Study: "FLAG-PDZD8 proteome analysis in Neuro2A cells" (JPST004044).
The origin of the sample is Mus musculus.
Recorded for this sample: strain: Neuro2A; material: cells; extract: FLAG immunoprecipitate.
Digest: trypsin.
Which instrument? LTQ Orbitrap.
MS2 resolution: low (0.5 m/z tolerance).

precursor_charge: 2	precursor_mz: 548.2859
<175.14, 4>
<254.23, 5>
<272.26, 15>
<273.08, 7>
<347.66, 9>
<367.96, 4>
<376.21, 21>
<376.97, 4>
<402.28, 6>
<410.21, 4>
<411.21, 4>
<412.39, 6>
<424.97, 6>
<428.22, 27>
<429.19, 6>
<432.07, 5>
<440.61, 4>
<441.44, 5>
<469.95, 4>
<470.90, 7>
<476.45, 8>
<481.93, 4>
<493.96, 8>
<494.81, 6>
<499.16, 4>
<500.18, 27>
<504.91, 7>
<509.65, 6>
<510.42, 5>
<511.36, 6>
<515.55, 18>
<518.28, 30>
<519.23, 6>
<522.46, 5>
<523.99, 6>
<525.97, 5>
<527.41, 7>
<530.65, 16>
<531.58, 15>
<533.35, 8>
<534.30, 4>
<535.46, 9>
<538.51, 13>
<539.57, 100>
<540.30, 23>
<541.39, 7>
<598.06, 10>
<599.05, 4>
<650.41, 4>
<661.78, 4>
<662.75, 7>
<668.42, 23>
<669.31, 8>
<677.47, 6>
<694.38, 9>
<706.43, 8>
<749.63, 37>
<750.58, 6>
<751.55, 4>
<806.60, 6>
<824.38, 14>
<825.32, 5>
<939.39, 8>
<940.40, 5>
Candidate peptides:
1. [+57.0215]-SKEHERPR | 0.70
Annotation:
- y1, 175.14
- y2, 272.26
- y3, 428.22
- y5, 694.38
- y5^2, 347.66
- b3, 402.28
- b5, 668.42
- b6, 824.38
- y2-H2O, 254.23
- y3-H2O, 410.21
- y5-NH3, 677.47
- b5-H2O, 650.41
- precursor-H2O^2, 539.57
- y3 isotope, 429.19
- b5 isotope, 669.31
- b6 isotope, 825.32